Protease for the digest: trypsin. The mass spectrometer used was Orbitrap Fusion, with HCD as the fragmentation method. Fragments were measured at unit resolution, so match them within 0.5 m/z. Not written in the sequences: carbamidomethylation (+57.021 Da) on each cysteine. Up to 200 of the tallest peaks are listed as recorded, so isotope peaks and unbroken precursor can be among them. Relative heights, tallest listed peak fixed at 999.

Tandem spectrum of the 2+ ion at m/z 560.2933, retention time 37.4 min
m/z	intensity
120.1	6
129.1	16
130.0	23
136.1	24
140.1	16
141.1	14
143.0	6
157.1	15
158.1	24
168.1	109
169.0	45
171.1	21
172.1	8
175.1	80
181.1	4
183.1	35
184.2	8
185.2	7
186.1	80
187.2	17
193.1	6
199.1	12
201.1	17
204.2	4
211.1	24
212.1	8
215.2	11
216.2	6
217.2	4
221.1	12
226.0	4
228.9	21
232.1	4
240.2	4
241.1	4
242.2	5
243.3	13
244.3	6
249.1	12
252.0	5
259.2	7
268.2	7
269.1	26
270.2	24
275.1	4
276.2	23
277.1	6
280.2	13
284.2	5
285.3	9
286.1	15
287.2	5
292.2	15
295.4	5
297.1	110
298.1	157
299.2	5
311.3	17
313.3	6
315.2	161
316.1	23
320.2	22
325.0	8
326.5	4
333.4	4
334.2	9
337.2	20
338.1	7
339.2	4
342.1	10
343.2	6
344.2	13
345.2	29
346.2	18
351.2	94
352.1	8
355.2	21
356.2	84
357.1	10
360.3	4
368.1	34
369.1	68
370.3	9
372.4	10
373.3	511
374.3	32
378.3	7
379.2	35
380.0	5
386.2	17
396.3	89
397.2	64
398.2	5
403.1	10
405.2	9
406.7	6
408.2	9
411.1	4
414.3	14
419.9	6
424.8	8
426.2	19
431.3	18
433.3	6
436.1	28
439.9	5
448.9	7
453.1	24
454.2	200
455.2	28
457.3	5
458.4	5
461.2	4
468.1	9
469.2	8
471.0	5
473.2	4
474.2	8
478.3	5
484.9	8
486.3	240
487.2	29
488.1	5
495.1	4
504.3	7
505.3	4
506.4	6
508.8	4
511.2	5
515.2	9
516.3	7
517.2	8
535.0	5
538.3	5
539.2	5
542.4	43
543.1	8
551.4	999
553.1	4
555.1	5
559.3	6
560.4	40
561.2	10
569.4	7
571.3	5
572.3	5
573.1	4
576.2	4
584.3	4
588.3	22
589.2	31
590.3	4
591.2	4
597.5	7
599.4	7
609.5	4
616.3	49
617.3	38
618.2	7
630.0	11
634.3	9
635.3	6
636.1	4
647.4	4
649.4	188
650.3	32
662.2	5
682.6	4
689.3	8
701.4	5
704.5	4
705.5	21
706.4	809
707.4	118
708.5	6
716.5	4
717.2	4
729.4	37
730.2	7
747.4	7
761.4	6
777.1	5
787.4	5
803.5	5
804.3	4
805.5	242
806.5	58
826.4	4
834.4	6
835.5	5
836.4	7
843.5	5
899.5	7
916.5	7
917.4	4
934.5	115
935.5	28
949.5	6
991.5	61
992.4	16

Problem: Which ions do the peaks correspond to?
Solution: y1 = 175.1; y2 = 276.2; y3 = 373.3; y4 = 486.3; y5 = 649.4; y6 = 706.4; y7 = 805.5; y8 = 934.5; y9 = 991.5; b2 = 186.1; b3 = 315.2; y3-H2O = 355.2; y3-NH3 = 356.2; b2-H2O = 168.1; b3-H2O = 297.1; b3-NH3 = 298.1; b4-H2O = 396.3; b5-H2O = 453.1; b5-NH3 = 454.2; b6-H2O = 616.3; b7-H2O = 729.4; prec-H2O²⁺ = 551.4; imm Y = 136.1; y3-NH3 isotope = 357.1; y3 isotope = 374.3; b5-NH3 isotope = 455.2; y4 isotope = 487.2; y5 isotope = 650.3; y6 isotope = 707.4; y7 isotope = 806.5; y8 isotope = 935.5; y9 isotope = 992.4

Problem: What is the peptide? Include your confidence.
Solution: QGEVGYIPTR (prob. 99%)

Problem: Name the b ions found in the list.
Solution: b2 and b3.

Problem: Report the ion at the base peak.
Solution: The peak at m/z 551.4 is prec-H2O²⁺: the whole peptide after loss of water.

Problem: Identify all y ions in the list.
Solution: y1, y2, y3, y4, y5, y6, y7, y8 and y9.

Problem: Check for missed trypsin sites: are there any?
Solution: None.